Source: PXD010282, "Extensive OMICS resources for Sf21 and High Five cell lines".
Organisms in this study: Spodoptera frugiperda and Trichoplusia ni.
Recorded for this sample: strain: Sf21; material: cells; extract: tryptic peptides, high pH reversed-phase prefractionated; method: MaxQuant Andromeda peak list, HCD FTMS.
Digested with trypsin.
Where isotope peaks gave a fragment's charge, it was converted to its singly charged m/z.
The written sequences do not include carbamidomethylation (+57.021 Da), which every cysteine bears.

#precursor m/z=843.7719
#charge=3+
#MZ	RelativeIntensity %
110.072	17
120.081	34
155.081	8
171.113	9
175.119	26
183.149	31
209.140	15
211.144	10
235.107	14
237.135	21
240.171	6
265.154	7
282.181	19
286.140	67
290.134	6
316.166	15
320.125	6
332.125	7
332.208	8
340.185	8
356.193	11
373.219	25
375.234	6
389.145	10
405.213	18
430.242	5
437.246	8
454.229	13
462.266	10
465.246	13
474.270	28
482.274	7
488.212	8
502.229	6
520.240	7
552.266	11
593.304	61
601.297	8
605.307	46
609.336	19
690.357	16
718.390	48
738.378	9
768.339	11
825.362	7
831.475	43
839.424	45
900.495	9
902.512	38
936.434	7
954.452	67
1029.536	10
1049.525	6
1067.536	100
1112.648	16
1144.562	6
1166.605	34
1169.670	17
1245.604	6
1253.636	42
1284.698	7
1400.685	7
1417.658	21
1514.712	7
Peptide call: HVLDQPPLEDTDGPIALIMTPTR (99%)
Modifications: none
Molecular formula: C111H181N29O36S
Theoretical neutral mass: 2528.2945 Da
Precursor error: -0.2 ppm
Intensity explained: 50%
Cleavages seen: 18 of 22
Measured neutral mass: 2528.294 Da
Stretches of unproven order: H1-V2, L3-D4, P7-L8, P21-T22
Interpreted peaks: {"imm(H)": 110.072, "int GP": 155.081, "y1": 175.119, "int PL-CO": 183.149, "a2": 209.140, "int PL": 211.144, "b2": 237.135, "int PIA": 282.181, "b3-H2O": 332.208, "int PLE": 340.185, "y3-NH3": 356.193, "y3": 373.219, "int LDQP": 454.229, "b4": 465.246, "y4": 474.270, "int PPLED": 552.266, "b5": 593.304, "y5": 605.307, "b6": 690.357, "y6": 718.390, "y7": 831.475, "b8": 900.495, "y8": 902.512, "b9": 1029.536, "y10": 1112.648, "b10": 1144.562, "y11": 1169.670, "b11": 1245.604, "y12": 1284.698, "b13": 1417.658, "b14": 1514.712}